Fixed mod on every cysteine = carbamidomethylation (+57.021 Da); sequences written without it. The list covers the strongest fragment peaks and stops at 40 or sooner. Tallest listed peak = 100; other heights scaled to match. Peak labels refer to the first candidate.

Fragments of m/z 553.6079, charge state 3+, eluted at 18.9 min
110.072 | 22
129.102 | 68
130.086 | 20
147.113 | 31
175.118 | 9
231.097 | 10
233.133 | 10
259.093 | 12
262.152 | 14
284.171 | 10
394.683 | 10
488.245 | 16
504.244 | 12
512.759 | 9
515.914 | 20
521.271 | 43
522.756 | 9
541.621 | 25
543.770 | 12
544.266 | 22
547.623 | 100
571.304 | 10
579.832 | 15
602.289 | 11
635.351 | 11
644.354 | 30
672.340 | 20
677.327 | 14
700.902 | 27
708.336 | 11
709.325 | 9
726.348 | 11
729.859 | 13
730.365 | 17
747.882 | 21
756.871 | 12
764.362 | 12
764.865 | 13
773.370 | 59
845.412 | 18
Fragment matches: Imm-H at 110.072 | y1-18 at 129.102 | y1-17 at 130.086 | y1 at 147.113 | y2 at 284.171 | y6-17^2 at 394.683 | y13^3 at 515.914 | y11^2 at 672.340 | y5 at 677.327 | b7-18 at 708.336 | b7 at 726.348 | y12^2 at 729.859 | y12^2+i at 730.365 | b13^2 at 756.871 | y13-18^2 at 764.362 | y13-17^2 at 764.865 | y13^2 at 773.370
Likeliest peptide: ISDHSSVKQEYTHK
How sure: near certain
Mods: none
Chemical formula: C71H111N21O25
Theoretical neutral mass: 1657.8060 Da
Precursor mass error: -2.5 ppm
Cleavages seen: 7 of 13
Protein match: Cyclin-T2 (CCNT2, O60583)
Position in protein: 400-413
Taxon: Homo sapiens
Order taken from the database: H4-V7, K8-Q9, E10-T12

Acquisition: Biological source: Homo sapiens. Sample conditions: material: cultured breast cancer cells. Proteins were digested with trypsin. Fragmentation mode: HCD.